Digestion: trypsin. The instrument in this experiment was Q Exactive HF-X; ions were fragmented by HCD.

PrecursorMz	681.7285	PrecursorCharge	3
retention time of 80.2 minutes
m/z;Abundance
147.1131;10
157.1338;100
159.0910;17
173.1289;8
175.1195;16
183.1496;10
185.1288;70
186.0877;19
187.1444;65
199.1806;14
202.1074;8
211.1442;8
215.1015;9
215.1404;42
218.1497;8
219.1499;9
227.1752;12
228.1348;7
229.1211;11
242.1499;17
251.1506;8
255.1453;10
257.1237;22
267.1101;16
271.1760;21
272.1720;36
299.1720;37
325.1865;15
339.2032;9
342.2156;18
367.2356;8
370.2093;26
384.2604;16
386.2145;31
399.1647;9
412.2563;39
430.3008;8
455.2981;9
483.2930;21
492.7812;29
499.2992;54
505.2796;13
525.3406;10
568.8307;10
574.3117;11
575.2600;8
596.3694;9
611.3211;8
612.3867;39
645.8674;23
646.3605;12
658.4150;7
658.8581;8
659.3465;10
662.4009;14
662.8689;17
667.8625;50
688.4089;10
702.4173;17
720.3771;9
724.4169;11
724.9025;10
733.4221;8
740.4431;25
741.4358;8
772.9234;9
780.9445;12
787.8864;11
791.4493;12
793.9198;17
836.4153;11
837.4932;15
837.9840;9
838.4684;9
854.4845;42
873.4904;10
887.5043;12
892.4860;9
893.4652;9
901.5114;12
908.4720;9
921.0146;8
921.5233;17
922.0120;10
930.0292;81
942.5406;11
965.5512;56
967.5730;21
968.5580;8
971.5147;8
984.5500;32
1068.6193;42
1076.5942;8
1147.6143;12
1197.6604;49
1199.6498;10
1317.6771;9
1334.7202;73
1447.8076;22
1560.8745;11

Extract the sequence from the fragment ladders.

The precursor m/z of 681.7285 at charge 3+ translates to a neutral mass of 2042.164 Da.

y series read C-terminus first; origin at water plus a proton (19.018):
y1 175.1195: +156.1017 = R
y2 272.1720: +97.0525 = P
y3 386.2145: +114.0425 = N
y4 499.2992: +113.0847 = L/I
y5 612.3867: +113.0875 = L/I
y6 740.4431: +128.0564 = Q
y7 854.4845: +114.0414 = N
y8 967.5730: +113.0885 = L/I
y9 1068.6193: +101.0463 = T
y10 1197.6604: +129.0411 = E
y11 1334.7202: +137.0598 = H
y12 1447.8076: +113.0874 = L/I
y13 1560.8745: +113.0669 = L/I
Step from the last y ion to MH+: 482.30 = a stretch of undetermined residues

b series from the N-terminal end, starting value H+ (1.007):
b2 185.1288: +184.1215 = a gap, perhaps A + L/I
b3 242.1499: +57.0211 = G
b4 299.1720: +57.0221 = G
b5 370.2093: +71.0373 = A
b6 483.2930: +113.0837 = L/I

So far the sequence reads [gap 184.1215]GGALLLHETLNQLLNPR, with masses in place of the unread parts. Read L as L or I.

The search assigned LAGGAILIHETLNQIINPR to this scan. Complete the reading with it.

Gap 184.1215 -> LA (184.121)
The peptide's calculated mass is 2042.164 Da.

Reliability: 99%
Annotation:
ion	m/z
y1	175.1195
y2	272.1720
y3	386.2145
y4	499.2992
y5	612.3867
y6	740.4431
y7	854.4845
y8	967.5730
y9	1068.6193
y10	1197.6604
y11	1334.7202
y11^2	667.8625
y12	1447.8076
y13	1560.8745
y13^2	780.9445
y14^2	837.4932
y16^2	901.5114
y17^2	930.0292
y18^2	965.5512
b2	185.1288
b3	242.1499
b4	299.1720
b5	370.2093
b6	483.2930
y2-NH3	255.1453
y11-H2O^2	658.8581
y11-NH3^2	659.3465
y17-H2O^2	921.0146
y17-NH3^2	921.5233
a2	157.1338
a4	271.1760
a5	342.2156
a6	455.2981
int(AGG)	186.0877
int(TL-CO)	187.1444
int(IL-CO)	199.1806
int(TL)	215.1404
int(IL)	227.1752
int(LN)	228.1348
int(IH)	251.1506
int(AGGA)	257.1237
int(HE)	267.1101
int(INP)	325.1865